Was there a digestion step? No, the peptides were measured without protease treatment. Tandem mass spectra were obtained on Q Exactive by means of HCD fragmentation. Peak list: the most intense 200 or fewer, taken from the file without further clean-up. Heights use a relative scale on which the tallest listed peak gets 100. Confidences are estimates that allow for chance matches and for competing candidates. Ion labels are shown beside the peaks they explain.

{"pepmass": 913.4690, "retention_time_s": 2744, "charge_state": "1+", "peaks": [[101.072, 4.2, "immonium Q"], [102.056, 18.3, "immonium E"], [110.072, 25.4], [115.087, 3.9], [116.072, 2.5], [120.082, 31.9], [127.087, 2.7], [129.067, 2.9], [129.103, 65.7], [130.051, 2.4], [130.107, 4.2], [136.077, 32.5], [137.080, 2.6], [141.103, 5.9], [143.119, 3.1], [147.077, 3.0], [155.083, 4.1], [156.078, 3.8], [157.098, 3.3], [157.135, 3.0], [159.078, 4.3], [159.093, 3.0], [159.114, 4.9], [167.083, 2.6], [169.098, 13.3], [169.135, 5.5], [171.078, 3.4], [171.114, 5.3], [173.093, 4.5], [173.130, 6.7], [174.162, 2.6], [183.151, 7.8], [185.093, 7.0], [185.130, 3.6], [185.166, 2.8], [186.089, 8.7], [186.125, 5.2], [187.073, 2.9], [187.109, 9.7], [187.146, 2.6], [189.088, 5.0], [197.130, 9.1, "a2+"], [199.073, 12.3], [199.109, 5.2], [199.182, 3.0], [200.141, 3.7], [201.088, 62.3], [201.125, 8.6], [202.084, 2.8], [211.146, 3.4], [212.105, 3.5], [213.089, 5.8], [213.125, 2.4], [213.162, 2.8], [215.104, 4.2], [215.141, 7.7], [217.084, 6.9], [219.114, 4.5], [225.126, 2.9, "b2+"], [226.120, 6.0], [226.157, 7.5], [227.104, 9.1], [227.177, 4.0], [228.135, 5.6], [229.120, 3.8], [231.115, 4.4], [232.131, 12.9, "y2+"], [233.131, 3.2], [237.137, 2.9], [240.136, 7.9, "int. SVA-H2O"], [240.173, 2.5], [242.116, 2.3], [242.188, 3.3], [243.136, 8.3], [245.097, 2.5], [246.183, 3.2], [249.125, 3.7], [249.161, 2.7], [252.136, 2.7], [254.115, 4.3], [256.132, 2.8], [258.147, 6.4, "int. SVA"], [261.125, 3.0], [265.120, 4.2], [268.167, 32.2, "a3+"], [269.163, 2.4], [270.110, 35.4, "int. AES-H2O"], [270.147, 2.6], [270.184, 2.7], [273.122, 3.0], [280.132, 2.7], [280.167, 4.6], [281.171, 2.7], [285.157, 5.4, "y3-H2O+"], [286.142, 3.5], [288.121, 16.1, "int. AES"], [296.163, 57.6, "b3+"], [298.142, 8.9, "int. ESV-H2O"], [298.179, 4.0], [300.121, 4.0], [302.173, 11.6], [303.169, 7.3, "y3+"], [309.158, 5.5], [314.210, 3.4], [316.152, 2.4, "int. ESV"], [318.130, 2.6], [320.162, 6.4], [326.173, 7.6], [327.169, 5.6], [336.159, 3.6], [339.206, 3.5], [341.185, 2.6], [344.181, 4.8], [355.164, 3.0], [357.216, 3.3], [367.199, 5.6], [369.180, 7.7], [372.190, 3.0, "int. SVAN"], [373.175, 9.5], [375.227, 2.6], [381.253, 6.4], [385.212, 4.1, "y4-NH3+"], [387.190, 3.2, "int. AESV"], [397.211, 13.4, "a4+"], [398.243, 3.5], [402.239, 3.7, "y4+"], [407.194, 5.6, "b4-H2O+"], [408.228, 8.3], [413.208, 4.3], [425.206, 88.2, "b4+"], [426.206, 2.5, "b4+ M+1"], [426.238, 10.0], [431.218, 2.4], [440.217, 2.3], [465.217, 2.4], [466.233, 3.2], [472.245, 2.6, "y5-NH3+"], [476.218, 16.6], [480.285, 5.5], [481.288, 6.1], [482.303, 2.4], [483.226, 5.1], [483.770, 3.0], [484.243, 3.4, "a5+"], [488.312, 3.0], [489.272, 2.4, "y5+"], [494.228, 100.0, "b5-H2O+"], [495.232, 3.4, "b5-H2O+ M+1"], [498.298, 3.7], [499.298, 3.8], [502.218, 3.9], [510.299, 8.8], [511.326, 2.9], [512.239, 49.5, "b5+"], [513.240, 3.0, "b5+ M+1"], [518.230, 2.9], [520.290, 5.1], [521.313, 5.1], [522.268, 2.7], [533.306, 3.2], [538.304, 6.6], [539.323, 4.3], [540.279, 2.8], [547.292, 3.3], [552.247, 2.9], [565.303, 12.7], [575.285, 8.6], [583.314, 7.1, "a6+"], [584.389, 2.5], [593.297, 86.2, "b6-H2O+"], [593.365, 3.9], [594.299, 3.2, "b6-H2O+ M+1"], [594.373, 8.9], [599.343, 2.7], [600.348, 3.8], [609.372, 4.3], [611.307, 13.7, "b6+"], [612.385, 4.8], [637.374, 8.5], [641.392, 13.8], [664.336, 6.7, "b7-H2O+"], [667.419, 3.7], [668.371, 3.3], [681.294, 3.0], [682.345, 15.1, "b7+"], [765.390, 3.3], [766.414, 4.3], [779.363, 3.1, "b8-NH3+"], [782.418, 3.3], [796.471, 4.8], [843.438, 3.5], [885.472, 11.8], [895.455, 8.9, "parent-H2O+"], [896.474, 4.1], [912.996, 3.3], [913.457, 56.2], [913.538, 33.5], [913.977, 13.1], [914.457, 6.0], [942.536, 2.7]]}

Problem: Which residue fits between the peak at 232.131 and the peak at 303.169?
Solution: A gap of 71.038 fits alanine (A), residue mass 71.037.

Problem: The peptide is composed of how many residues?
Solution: Peptide length = 9 residues.

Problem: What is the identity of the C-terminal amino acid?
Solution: The residue is valine (V).

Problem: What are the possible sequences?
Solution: [Gln->pyro-Glu]-QLAESVANV - confident, 99%

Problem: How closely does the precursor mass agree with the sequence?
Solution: Calculated m/z 913.4625 implies an error of +7.1 ppm.

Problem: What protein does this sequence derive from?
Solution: Epidermal growth factor receptor kinase substrate 8 (EPS8, Q12929), residues 455 to 463.

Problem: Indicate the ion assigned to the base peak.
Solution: What appears at m/z 494.228 is b5-H2O+, namely the first 5 residues (QLAES), charge 1+ after loss of water.